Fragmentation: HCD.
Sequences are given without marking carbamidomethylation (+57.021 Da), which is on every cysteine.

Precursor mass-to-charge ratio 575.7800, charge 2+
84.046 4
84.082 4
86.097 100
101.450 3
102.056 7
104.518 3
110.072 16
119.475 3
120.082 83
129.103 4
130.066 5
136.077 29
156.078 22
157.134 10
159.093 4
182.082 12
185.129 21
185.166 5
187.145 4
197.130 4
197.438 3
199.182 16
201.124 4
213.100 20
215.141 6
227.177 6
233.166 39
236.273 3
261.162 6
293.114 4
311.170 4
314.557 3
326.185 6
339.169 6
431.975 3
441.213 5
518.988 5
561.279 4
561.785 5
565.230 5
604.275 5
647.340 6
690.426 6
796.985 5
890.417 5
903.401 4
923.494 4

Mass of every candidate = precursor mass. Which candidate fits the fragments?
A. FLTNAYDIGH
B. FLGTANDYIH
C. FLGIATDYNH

Chosen: A (FLTNAYDIGH). Matched fragment ions of the b and y series: 7 for A, 3 for B and 3 for C.

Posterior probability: 90%
Ion assignments: [(86.097, "L/I immonium"), (110.072, "H immonium"), (120.082, "F immonium"), (136.077, "Y immonium"), (156.078, "y1"), (187.145, "int. LT-CO"), (197.130, "int. LT-H2O"), (213.100, "y2"), (215.141, "int. LT"), (233.166, "a2"), (261.162, "b2"), (326.185, "y3"), (441.213, "y4"), (604.275, "y5"), (890.417, "y8")]